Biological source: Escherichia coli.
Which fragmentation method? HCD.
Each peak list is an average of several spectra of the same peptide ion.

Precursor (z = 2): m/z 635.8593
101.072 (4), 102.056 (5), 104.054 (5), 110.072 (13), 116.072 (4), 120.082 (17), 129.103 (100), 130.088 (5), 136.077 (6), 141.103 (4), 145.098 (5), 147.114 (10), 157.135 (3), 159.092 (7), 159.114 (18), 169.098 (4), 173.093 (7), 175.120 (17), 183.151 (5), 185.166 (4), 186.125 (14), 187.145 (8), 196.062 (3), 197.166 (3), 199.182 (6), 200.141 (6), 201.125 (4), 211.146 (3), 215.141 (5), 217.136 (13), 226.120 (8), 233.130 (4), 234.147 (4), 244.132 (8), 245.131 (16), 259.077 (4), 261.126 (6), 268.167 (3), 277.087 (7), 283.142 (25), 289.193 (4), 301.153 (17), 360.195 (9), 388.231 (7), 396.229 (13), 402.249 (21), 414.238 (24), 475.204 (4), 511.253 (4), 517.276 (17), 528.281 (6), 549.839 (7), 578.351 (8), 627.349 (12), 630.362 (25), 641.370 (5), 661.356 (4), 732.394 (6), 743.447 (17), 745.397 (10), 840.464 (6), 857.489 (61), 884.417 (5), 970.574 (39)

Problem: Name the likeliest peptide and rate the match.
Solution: DGKINLLDLNR, near certain, 99%

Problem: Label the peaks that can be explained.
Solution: 857.489 = y7; 970.574 = y8; 283.142 = b3-H2O; 630.362 = y5; 414.238 = b4; 402.249 = y3; 301.153 = b3; 743.447 = y6; 517.276 = y4; 175.120 = y1; 186.125 = int GK; 396.229 = b4-H2O; 627.349 = precursor-NH3^2; 578.351 = y10^2; 549.839 = y9^2; 840.464 = y7-NH3; 528.281 = b5; 641.370 = b6; 511.253 = b5-NH3

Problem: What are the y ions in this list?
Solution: y1, y3, y4, y5, y6, y7, y8, y9 and y10.

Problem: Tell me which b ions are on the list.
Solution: b3, b4, b5 and b6.

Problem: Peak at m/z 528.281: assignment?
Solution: The ion b5 gives the peak at m/z 528.281; it corresponds to the first 5 residues (DGKIN), charge 1+.

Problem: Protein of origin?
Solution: Dual-specificity RNA methyltransferase RlmN (rlmN, P36979), residues 15 to 25.